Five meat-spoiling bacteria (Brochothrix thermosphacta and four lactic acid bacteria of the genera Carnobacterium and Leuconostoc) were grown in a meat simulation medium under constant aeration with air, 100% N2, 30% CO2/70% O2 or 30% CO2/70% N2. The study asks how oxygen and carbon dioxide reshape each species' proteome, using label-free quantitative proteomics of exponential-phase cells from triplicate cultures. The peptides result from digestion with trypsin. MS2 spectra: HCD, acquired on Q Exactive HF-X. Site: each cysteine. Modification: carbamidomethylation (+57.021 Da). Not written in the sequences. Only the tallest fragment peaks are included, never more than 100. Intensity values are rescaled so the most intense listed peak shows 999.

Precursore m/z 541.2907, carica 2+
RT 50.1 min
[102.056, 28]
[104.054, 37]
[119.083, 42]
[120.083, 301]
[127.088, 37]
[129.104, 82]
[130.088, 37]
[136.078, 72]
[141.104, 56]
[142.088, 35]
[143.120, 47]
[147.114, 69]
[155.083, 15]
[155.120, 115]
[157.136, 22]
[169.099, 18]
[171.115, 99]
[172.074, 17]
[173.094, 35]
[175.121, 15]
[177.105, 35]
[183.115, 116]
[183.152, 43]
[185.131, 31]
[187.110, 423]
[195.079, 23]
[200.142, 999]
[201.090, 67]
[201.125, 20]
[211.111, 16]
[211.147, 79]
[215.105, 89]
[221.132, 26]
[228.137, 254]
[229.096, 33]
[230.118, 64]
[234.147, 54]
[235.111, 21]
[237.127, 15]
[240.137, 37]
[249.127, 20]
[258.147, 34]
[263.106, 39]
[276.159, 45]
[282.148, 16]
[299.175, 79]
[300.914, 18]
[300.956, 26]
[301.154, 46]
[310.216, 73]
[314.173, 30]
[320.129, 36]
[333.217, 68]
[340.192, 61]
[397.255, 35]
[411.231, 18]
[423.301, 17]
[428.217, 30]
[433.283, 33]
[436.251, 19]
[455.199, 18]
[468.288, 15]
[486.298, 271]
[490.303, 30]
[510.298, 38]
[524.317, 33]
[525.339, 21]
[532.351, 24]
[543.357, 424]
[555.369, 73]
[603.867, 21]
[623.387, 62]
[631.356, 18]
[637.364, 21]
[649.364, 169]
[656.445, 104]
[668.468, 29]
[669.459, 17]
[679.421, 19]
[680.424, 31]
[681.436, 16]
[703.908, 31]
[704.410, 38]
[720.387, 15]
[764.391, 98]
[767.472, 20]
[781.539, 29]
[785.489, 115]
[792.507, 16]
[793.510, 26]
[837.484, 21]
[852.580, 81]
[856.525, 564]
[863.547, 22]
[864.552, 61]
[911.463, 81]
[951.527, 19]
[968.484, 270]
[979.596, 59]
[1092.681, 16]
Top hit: IGFDYPLEK
Confidence: 99%
Mods: none
Theoretical neutral mass: 1080.5492 Da
Bond coverage: 7 of 8
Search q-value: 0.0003
Organism: Carnobacterium maltaromaticum
Residues the ladder does not order: P6-L7
What each peak is: 102.06 imm. E, 120.08 imm. F, 129.10 y1-H2O+, 130.09 y1-NH3+, 136.08 imm. Y, 143.12 a2+, 147.11 y1+, 171.12 b2+, 258.15 y2-H2O+, 276.16 y2+, 320.13 int(GFD), 340.19 int(PLE), 468.29 y4-H2O+, 486.30 y4+, 631.36 y5-H2O+, 649.36 y5+, 764.39 y6+, 911.46 y7+, 968.48 y8+